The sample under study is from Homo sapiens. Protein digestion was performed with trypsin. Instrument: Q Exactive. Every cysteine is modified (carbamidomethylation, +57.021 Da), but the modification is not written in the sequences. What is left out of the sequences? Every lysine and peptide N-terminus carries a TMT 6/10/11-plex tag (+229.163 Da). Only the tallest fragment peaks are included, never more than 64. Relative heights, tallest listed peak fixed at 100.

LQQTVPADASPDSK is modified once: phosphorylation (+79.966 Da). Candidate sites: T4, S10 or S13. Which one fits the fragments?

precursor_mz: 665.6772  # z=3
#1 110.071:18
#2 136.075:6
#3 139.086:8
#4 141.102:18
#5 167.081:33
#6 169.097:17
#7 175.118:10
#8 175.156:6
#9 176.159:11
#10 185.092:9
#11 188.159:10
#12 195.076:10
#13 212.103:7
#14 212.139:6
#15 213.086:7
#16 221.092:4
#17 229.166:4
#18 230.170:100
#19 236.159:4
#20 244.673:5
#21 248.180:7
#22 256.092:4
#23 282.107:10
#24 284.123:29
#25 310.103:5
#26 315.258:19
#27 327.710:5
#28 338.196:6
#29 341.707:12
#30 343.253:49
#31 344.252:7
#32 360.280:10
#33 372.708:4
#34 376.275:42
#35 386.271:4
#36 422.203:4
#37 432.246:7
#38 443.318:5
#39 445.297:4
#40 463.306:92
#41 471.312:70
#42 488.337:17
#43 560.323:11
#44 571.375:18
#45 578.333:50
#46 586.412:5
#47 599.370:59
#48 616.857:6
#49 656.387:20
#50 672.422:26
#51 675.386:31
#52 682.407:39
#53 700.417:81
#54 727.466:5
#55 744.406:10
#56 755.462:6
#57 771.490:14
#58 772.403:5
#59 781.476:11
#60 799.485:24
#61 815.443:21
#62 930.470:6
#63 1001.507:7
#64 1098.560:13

S10 fits y2 at 463.306, y3 at 578.333 and y4 at 675.386; the alternative, S13, fails to. The evidence from b4 at 700.417 and b5 at 799.485 fits S10 and not T4. The modified site is S10, giving LQQTVPADAS[+79.9663]PDSK.

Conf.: 99%
Fragment assignments:
376.275	y1
463.306	y2
578.333	y3
675.386	y4
338.196	y4(2+)
343.253	b1
471.312	b2
599.370	b3
700.417	b4
799.485	b5
445.297	y2-H2O
560.323	y3-H2O
744.406	y5-H3PO4
372.708	y5-H3PO4(2+)
815.443	y6-H3PO4
930.470	y7-H3PO4
1001.507	y8-H3PO4
1098.560	y9-H3PO4
682.407	b4-H2O
781.476	b5-H2O
315.258	a1
443.318	a2
571.375	a3
672.422	a4
771.490	a5
141.102	int(PA-CO)
169.097	int(PA)
185.092	int(PD-CO)
213.086	int(PD)
284.123	int(PAD)
230.170	tag ion